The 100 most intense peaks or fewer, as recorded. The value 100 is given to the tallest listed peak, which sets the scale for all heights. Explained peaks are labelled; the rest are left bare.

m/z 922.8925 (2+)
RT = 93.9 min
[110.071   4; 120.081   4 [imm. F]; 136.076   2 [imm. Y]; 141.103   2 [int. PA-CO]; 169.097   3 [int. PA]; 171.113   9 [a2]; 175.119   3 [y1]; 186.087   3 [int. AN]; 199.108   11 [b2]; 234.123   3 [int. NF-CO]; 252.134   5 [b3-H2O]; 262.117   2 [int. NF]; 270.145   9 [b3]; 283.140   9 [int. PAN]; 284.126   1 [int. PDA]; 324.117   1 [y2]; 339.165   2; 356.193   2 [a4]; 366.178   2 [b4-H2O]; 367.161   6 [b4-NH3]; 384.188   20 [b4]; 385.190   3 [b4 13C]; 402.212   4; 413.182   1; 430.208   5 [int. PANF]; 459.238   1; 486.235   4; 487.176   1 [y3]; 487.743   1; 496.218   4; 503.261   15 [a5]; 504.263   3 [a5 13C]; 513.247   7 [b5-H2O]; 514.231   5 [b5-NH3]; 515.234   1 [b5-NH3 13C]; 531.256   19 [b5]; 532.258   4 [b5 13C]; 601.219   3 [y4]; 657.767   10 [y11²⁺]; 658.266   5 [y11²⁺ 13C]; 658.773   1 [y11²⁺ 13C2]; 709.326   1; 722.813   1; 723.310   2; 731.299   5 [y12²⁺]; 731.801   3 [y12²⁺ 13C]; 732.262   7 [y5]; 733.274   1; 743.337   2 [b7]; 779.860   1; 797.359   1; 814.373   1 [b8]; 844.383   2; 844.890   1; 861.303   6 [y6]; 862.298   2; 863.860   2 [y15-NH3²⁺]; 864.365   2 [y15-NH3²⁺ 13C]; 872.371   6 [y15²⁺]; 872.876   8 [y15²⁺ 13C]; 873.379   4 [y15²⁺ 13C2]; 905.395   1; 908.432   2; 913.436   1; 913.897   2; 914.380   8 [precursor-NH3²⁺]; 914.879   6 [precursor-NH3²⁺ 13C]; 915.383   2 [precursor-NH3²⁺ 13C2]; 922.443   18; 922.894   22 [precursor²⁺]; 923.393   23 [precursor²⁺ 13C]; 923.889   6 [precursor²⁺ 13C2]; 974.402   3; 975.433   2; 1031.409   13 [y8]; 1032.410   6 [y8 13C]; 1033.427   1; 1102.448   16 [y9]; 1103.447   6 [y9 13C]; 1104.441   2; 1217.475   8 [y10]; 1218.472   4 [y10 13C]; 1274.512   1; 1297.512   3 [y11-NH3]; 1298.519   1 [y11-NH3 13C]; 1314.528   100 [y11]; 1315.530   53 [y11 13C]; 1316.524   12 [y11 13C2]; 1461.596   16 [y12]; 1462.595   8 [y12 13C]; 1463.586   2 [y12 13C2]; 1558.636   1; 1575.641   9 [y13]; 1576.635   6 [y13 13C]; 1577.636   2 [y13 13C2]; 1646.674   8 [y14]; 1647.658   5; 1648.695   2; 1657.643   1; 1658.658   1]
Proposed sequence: TPANFPDAGLEMNYC(mmts)R, 99%
Chemical formula: C78H117N21O25S3 | Monoisotopic mass: 1843.7692 Da | Matched intensity: 87% | Bond coverage: 14 of 15 | Source protein: Plasminogen (Plg, Q01177) | Location: 411-426 | Taxon: Rattus norvegicus | Order not shown by the fragments: G9-L10

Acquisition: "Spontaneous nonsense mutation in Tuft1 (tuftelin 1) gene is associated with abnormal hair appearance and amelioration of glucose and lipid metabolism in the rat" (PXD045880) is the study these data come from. Source species: Rattus norvegicus. Experimental condition: strain: BXH6 recombinant inbred; material: liver; genotype: Tuft1 nonsense mutant. Peptides were generated by digestion with trypsin. Acquisition details: instrument Orbitrap Exploris 480, fragmentation HCD.